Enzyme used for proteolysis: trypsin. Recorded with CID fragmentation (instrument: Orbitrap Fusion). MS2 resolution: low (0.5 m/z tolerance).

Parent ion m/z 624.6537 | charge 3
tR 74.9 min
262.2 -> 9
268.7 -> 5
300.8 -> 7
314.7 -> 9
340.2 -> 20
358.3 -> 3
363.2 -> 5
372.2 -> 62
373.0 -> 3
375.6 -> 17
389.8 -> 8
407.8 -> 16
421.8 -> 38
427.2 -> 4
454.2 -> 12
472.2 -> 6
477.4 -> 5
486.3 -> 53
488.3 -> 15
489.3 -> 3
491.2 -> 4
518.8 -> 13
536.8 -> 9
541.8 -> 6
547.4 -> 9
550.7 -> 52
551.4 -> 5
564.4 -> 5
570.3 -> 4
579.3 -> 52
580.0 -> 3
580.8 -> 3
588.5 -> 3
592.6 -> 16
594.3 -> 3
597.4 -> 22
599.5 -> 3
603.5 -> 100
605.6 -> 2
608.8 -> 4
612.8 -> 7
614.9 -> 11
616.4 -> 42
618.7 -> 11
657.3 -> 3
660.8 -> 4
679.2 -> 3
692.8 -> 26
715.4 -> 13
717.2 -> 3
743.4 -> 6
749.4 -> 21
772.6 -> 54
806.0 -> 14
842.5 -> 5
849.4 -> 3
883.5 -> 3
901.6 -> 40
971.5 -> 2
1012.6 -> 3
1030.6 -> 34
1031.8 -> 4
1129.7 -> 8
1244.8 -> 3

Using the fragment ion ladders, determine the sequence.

For precursor m/z 624.6537 and charge 3+: neutral mass 1870.939 Da.

y ladder (C-terminus first), start = water + proton (19.018):
y2 262.2: +243.2 = a mass that would fit D + Q, or E + N, or G + W, or R + S
y4 488.3: +226.1 = a mass that would fit E + P, or L/I + L/I
y5 616.4: +128.1 = Q
y6 715.4: +99.0 = V
y7 772.6: +57.2 = G
y8 901.6: +129.0 = E
y9 1030.6: +129.0 = E
y10 1129.7: +99.1 = V
y11 1244.8: +115.1 = D
From the final y ion to the full peptide (MH+): 627.1 = unidentified residues

b series, N-terminal residue first, counted from a proton (1.007):
b 491.2: +490.2 = a mass that would fit C(+57.02) + T, or F + N, or M(+15.99) + N, after taking off the terminal +229.16
b 743.4: +252.2 = a mass that would fit D + H
b 842.5: +99.1 = V
b 971.5: +129.0 = E

From b 491.2, y 1244.8 and the neutral mass: 137.0 = H

These steps get as far as [490.2 Da]HDVEEGVQ[226.1 Da][243.2 Da], leaving the gaps open.

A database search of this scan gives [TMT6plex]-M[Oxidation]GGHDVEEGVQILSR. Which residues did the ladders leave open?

490.2: [TMT6plex]-M[Oxidation]GG, 490.241 by calculation
226.1: IL, 226.168 by calculation
243.2: SR, 243.133 by calculation
Its calculated mass is 1870.941 Da, and the precursor gives 1870.939.

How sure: 99%
Fragment assignments: y2 = 262.2, y4 = 488.3, y5 = 616.4, y6 = 715.4, y7 = 772.6, y8 = 901.6, y9 = 1030.6, y10 = 1129.7, y11 = 1244.8, b3 = 491.2, b4++ = 314.7, b5 = 743.4, b5++ = 372.2, b6 = 842.5, b6++ = 421.8, b7 = 971.5, b7++ = 486.3, b8++ = 550.7, b9++ = 579.3, b11++ = 692.8, b12++ = 749.4, b13++ = 806.0, b14++ = 849.4, y5-NH3 = 599.5, y9-H2O = 1012.6, precursor-H2O+++ = 618.7, y4 13C = 489.3